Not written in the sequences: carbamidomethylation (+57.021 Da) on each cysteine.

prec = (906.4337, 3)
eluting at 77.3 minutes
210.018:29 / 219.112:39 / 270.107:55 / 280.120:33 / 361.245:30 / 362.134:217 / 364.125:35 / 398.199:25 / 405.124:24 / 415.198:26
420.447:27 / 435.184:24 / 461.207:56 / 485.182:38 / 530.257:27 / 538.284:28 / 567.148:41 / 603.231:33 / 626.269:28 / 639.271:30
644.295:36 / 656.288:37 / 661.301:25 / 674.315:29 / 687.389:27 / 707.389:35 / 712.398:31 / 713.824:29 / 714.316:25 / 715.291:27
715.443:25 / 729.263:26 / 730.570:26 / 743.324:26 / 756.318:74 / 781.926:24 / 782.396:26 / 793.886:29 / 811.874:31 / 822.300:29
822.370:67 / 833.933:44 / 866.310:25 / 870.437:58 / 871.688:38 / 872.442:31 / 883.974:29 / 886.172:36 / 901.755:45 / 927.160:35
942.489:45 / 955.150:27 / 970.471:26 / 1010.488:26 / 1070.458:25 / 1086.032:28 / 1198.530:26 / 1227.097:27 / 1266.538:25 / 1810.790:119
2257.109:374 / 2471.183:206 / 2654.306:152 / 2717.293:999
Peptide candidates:
* M[Oxidation]VDVSDDSLYTTWIGTDSLLEGRK, probability 0.90
Formula: C117H185N29O43S; Residues whose order the peaks leave open: M1-V2, S5-L9, Y10-I14, G15-S18, L19-K24
Matched peaks:
- 715.443: y6
- 538.284: y10^2
- 870.437: y15^2
- 2257.109: y20
- 2471.183: y22
- 362.134: b3
- 461.207: b4
- 1227.097: y22-18^2
- 219.112: a2
- 2717.293: precursor
- 405.124: internal SDDS

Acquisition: The digestion used trypsin.